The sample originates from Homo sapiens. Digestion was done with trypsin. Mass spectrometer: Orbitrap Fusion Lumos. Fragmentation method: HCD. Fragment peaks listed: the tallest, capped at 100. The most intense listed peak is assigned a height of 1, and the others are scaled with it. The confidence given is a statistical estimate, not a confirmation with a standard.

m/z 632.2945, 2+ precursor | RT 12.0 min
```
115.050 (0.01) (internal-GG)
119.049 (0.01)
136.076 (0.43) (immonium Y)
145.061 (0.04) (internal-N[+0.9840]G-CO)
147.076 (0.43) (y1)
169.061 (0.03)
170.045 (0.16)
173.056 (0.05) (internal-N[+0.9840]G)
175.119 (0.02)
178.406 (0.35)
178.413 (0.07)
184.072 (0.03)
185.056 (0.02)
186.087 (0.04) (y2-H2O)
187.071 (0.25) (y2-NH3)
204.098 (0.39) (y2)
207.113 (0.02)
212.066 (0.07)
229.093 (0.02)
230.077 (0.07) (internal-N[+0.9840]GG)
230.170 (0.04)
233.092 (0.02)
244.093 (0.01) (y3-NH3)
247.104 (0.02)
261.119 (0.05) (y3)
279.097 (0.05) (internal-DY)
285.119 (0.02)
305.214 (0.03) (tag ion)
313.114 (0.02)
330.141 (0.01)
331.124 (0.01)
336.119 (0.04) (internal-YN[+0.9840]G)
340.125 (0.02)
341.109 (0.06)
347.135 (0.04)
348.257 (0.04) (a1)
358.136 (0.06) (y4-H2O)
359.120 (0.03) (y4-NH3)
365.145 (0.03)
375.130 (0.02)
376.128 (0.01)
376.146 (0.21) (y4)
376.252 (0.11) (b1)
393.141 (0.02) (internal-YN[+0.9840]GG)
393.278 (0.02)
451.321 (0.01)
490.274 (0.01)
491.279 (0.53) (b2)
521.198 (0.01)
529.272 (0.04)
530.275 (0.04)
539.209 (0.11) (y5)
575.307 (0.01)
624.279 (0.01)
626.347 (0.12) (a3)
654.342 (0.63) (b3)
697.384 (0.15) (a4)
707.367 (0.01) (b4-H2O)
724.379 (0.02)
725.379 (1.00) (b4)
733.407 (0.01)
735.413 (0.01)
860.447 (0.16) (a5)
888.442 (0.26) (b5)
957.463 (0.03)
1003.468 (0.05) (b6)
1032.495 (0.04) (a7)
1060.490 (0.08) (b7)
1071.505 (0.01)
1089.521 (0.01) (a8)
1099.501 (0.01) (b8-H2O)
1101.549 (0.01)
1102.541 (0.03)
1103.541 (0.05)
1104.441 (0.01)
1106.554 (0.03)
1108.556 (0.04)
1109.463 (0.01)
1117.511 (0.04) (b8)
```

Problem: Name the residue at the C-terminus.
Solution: Residue: glutamine (Q).

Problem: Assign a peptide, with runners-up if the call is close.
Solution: [+304.2071]-ADYAYN[+0.9840]GGQ [near certain, 99%]

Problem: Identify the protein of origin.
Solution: Protein unc-119 homolog B (UNC119B, A6NIH7), residues 243 to 251.